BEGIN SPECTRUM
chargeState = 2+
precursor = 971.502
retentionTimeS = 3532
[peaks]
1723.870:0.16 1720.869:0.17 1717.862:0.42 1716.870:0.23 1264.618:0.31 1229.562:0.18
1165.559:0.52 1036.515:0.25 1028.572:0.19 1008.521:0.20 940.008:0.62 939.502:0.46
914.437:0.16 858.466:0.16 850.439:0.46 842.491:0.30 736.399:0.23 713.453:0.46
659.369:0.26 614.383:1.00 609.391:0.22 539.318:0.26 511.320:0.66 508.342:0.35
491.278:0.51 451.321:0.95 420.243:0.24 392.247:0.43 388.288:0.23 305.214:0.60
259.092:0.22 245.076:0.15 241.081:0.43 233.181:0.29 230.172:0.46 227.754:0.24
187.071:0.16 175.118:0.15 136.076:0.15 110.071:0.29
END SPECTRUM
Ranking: {"[TMTpro]-SFM[Oxidation]NNWEVYK[TMTpro]": "99%"}
Modified residues: a TMTpro tag on the N-terminus, oxidation on M3 and a TMTpro tag on K10; Elemental formula: C77[13C]14H134N16[15N]4O24S; Calculated monoisotopic mass: 1940.9952 Da; Intensity explained: 57%; Bond coverage: 7 of 9; From protein: ATP-dependent 6-phosphofructokinase, muscle type (PFKM, P08237); Order not fixed by the main ion series: M3-N5
Fragment annotation: y2 at 614.383 | y1 at 451.321 | a2 at 511.320 | p-64(2+) iso1 at 940.008 | tag ion at 305.214 | b7-64 at 1165.559 | p-64(2+) at 939.502 | y3 at 713.453 | b5-64 at 850.439 | b1 at 392.247 | y4 at 842.491 | b2 at 539.318 | b6-64 at 1036.515 | b4-64 at 736.399 | y5 at 1028.572 | b7 at 1229.562 | b5 at 914.437 | imm. Y at 136.076

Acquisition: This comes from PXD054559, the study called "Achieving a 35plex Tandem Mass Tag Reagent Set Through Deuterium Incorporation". Organism(s): Homo sapiens. Sample details: material: cells. For digestion, trypsin was used. Tandem mass spectra were obtained by HCD.